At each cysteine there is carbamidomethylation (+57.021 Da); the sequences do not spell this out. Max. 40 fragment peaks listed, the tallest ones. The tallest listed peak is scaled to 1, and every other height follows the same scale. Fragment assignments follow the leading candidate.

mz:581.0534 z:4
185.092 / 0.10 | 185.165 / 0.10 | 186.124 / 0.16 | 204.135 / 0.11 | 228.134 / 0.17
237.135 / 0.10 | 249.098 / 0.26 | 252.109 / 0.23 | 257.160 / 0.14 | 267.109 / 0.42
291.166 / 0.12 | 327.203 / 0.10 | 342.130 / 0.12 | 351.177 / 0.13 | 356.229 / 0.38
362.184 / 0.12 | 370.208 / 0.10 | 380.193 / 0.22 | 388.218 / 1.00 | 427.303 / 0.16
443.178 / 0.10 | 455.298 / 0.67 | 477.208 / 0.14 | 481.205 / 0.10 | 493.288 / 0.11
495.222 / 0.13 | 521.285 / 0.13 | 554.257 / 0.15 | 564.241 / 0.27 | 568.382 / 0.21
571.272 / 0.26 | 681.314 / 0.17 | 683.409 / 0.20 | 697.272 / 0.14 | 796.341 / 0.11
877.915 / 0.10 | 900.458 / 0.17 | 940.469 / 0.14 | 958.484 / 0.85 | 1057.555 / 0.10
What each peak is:
185.092  internal PS
186.124  b2
204.135  y2
228.134  internal IN
237.135  internal HV
252.109  internal NH
257.160  b3
291.166  y3
327.203  internal TKP
342.130  internal PDE
351.177  internal NHV
356.229  b4
370.208  y4-H2O
388.218  y4
427.303  a5
443.178  internal PDET
455.298  b5
568.382  b6
571.272  internal PDETK
683.409  b7
900.458  b9
940.469  y9-H2O
958.484  y9
1057.555  y10
Top candidate: KGAVVIDCGINHVPDETKPSGK
How sure: 0.99
Modified residues: only the fixed ones; Molecular formula: C99H165N29O33S; Bond coverage: 12 of 21; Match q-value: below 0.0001; Measured neutral mass: 2320.184 Da

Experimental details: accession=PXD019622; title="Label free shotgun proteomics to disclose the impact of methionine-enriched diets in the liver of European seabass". The specimen is from Dicentrarchus labrax. Experimental condition: material: liver; time: 85 days of feeding. Proteolysis was carried out with trypsin. Source instrument: Q Exactive.